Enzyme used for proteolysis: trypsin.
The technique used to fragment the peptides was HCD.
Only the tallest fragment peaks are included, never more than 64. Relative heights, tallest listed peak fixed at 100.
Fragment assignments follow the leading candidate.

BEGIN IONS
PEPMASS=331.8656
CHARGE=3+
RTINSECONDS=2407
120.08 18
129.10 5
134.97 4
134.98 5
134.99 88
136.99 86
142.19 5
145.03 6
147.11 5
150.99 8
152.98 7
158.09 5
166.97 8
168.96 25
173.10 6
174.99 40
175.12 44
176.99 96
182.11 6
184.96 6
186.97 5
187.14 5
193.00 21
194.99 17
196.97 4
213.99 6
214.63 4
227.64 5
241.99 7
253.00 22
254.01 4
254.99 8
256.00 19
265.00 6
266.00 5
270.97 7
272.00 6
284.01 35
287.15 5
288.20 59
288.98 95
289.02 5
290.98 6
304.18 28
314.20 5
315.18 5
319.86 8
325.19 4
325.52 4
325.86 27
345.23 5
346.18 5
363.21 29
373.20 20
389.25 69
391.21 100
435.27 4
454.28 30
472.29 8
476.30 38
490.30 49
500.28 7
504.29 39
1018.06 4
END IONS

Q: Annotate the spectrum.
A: 175.12: y1, 288.20: y2, 389.25: y3, 490.30: y4, 304.18: b2, 391.21: b3, 504.29: b4, 158.09: y1-NH3, 472.29: y4-H2O, 287.15: b2-NH3, 373.20: b3-H2O, 363.21: a3, 476.30: a4, 325.86: p-H2O+++, 120.08: Imm-F

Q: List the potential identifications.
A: RFSLTTLR
Match probability: 99%

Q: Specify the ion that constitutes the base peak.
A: mz=391.21; ion=b3; description=the first 3 residues (RFS), charge 1+